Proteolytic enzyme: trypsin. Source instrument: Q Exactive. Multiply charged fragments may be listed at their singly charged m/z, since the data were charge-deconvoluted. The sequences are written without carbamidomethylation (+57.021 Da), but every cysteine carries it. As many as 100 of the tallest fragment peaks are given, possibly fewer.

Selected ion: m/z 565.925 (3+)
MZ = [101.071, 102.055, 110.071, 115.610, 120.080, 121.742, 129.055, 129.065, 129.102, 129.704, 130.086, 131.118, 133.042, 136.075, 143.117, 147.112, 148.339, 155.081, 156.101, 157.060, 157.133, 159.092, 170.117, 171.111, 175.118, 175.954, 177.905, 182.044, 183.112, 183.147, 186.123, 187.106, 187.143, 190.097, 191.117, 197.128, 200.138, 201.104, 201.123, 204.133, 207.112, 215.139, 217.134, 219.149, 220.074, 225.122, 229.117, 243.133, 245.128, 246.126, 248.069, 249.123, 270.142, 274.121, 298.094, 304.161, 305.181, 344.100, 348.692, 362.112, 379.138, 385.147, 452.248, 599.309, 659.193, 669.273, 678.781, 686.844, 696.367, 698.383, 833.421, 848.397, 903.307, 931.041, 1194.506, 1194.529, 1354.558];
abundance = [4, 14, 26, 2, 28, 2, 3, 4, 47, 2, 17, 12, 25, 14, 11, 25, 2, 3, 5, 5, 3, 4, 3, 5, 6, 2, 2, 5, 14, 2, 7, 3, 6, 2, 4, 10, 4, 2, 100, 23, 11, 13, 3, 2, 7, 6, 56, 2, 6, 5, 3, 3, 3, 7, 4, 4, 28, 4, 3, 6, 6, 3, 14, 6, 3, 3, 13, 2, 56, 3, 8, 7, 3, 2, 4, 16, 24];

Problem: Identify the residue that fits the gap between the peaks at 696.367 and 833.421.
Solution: It works out to 137.054, which fits histidine (H) (residue mass 137.059).

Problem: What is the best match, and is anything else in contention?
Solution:
1. VEICSNCHPFFTGK [99%]

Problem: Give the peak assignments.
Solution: 147.112 is y1, 204.133 is y2, 305.181 is y3, 452.248 is y4, 696.367 is y6, 833.421 is y7, 1194.529 is y10, 1354.558 is y11, 229.117 is b2, 129.102 is y1-H2O, 130.086 is y1-NH3, 186.123 is y2-H2O, 187.106 is y2-NH3, 669.273 is y11-NH3 2+, 201.123 is a2, 215.139 is internal EI-CO, 217.134 is internal PF-CO, 220.074 is internal CS-CO, 225.122 is internal EI-H2O, 243.133 is internal EI, 245.128 is internal PF, 246.126 is internal IC-CO, 248.069 is internal CS, 249.123 is internal FT, 274.121 is internal IC, 298.094 is internal CH, 344.100 is internal CSN-H2O, 362.112 is internal CSN, 102.055 is imm E, 110.071 is imm H, 120.080 is imm F, 133.042 is imm C(cam)

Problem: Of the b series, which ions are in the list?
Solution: b2.

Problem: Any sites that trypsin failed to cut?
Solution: No.